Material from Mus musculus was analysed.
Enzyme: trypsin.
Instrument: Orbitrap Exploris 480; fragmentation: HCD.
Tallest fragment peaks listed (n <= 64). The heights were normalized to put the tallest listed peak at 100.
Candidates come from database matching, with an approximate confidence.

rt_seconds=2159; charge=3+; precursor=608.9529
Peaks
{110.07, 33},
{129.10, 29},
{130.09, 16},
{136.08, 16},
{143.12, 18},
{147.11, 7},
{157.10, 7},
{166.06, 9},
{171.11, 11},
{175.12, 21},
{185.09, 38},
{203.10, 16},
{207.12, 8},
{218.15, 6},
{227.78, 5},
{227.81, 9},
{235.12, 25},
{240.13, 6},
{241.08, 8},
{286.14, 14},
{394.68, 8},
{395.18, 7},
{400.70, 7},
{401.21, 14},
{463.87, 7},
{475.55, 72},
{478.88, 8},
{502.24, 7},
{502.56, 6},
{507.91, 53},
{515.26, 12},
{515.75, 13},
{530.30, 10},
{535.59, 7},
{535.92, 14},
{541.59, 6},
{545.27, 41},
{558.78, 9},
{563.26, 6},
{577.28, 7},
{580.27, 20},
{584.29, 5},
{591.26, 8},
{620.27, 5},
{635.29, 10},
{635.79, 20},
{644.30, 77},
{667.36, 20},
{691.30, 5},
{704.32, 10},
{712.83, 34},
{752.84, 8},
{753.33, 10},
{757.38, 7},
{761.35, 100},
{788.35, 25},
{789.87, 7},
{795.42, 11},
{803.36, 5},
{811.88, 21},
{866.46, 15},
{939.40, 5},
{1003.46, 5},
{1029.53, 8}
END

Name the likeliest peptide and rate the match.
TTTPHQETENERPER
Reliability: high
Could also be: none

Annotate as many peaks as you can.
* 110.07 = imm H
* 175.12 = y1+
* 185.09 = b2-H2O+
* 203.10 = b2+
* 207.12 = internal PH-CO
* 235.12 = internal PH
* 286.14 = b3-H2O+
* 400.70 = y6++
* 401.21 = y3+
* 507.91 = y12+++
* 515.75 = y8++
* 541.59 = y13+++
* 580.27 = y9++
* 635.29 = y10-H2O++
* 635.79 = y10-NH3++
* 644.30 = y10++
* 704.32 = b12-NH3++
* 712.83 = b12++
* 752.84 = b13-NH3++
* 761.35 = b13++
* 803.36 = y13-NH3++
* 811.88 = y13++
Likely interfering peptide: TSYAQHQQVR (2+, m/z 609.30): y4+ 530.30, y6+ 795.42, y7+ 866.46, y8+ 1029.53